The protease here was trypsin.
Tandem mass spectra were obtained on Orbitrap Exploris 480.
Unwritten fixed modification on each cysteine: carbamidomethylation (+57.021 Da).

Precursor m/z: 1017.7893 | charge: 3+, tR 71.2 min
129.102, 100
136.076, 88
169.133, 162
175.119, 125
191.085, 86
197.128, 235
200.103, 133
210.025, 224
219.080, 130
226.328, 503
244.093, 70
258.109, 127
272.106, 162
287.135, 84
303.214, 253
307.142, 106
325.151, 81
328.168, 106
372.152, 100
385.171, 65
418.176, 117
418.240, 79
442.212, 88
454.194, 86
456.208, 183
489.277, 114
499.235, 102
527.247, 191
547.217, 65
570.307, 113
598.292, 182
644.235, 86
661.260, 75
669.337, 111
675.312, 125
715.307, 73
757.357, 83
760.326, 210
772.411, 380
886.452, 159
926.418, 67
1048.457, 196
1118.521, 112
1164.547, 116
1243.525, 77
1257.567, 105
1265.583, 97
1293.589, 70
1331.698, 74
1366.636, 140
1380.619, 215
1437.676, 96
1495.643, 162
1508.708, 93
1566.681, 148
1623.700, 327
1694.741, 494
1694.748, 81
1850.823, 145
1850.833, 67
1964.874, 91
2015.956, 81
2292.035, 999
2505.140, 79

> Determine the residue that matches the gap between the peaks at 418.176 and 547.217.
Measured gap 129.041 versus residue mass 129.043: a match to glutamate (E).

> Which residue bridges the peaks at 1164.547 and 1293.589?
The interval measures 129.042 and matches glutamate (E), residue mass 129.043.

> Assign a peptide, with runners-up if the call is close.
1) MSAQENVPVMNGVAGADSEDYNPWADRK: 99%

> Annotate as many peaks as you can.
y2 = 303.214, y3 = 418.240, y4 = 489.277, y6 = 772.411, y7 = 886.452, y9 = 1164.547, y10 = 1293.589, y11 = 1380.619, y12 = 1495.643, y13 = 1566.681, y14 = 1623.700, y15 = 1694.741, y17 = 1850.833, y18 = 1964.874, y19^2 = 1048.457, y21 = 2292.035, y23 = 2505.140, b2 = 219.080, b4 = 418.176, b5 = 547.217, b6 = 661.260, b7 = 760.326, y1-18 = 129.102, b3-18 = 272.106, b6-17 = 644.235, a2 = 191.085, internal-VP-28 = 169.133, internal-VP = 197.128, internal-AQ = 200.103, internal-EN = 244.093, internal-QE = 258.109, internal-SAQ = 287.135, internal-PVM = 328.168, internal-QEN = 372.152, internal-PVMN = 442.212, internal-PVMNG = 499.235, imm. Y = 136.076

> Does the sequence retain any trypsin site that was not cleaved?
Number missed: 1, directly after R27.

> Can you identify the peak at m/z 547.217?
The signal at m/z 547.217 corresponds to b5, namely the first 5 residues (MSAQE), charge 1+.